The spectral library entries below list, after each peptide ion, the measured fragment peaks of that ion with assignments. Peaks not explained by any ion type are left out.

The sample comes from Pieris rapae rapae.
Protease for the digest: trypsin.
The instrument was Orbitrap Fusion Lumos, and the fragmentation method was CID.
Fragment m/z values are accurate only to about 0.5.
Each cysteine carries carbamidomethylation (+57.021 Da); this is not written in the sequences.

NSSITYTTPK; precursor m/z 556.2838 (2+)
201.95:0.070 (b2)
345.17:0.084 (y3)
547.06:1.000 (prec-H2O²⁺)
710.24:0.240 (y6)
711.35:0.098 (y6 M+1)
823.33:0.158 (y7)
824.28:0.048 (y7 M+1)
910.39:0.250 (y8)
P(correct): 0.99

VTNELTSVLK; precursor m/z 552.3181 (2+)
201.05:0.101 (b2)
444.11:0.322 (b4)
446.22:0.312 (y4)
452.35:0.388 (y8²⁺)
502.66:0.209 (y9²⁺)
543.63:1.000 (prec-H2O²⁺)
547.23:0.120 (y5)
640.19:0.126 (b6-H2O)
660.34:0.376 (y6)
661.32:0.205 (y6 M+1)
789.32:0.148 (y7)
790.51:0.093 (y7 M+1)
903.41:0.731 (y8)
904.42:0.234 (y8 M+1)
P(correct): 0.99

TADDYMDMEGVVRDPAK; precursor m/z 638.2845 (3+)
315.16:0.060 (y3)
548.24:0.069 (b5-H2O)
551.29:0.075 (y10²⁺)
586.18:0.035 (y5)
608.91:0.106 (y11²⁺)
674.19:0.131 (y12²⁺)
755.90:0.135 (y13²⁺)
813.51:0.102 (y14²⁺)
871.02:1.000 (y15²⁺)
906.42:0.084 (y16²⁺)
P(correct): 0.99